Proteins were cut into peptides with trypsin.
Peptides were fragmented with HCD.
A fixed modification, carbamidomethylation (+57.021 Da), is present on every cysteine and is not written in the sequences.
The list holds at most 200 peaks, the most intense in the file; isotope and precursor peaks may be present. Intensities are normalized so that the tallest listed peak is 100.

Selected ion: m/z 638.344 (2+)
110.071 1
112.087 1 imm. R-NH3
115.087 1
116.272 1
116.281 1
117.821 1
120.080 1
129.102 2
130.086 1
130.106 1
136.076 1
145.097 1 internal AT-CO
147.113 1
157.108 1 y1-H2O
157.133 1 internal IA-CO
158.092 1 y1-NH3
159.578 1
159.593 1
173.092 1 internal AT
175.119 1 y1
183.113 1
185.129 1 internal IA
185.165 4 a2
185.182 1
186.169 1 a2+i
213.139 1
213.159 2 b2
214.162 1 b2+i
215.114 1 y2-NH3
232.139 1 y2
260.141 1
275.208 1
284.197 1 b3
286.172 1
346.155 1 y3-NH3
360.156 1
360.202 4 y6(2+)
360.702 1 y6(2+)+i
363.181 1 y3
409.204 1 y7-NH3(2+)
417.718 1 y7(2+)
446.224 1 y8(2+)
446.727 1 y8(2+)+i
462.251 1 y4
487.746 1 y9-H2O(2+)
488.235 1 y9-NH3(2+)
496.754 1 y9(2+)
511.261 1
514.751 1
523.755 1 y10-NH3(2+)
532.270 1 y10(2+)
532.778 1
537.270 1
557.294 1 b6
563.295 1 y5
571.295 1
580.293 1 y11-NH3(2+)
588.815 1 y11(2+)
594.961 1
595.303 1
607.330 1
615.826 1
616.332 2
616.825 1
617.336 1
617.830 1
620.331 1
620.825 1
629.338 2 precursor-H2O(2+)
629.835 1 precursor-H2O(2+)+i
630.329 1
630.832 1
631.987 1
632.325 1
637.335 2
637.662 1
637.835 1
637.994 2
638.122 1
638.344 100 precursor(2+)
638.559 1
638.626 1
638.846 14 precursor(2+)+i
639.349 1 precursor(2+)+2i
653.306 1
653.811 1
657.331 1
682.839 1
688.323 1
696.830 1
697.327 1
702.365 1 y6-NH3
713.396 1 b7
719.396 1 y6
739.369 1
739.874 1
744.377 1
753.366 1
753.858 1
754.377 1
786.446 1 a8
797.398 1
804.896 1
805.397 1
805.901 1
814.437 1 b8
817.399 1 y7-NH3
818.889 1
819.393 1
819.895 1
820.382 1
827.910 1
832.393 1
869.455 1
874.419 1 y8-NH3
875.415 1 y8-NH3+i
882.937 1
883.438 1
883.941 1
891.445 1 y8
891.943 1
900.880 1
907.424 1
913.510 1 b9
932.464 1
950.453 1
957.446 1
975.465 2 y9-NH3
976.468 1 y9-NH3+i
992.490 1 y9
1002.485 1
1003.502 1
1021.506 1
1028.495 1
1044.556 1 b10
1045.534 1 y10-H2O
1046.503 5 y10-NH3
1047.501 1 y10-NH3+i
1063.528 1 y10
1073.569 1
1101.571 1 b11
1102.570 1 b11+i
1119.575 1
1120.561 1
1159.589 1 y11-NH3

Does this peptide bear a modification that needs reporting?
None.

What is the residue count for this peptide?
12 residues.

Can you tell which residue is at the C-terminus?
R, that is, arginine.

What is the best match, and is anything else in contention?
  VIATGDRTVMGR | very strong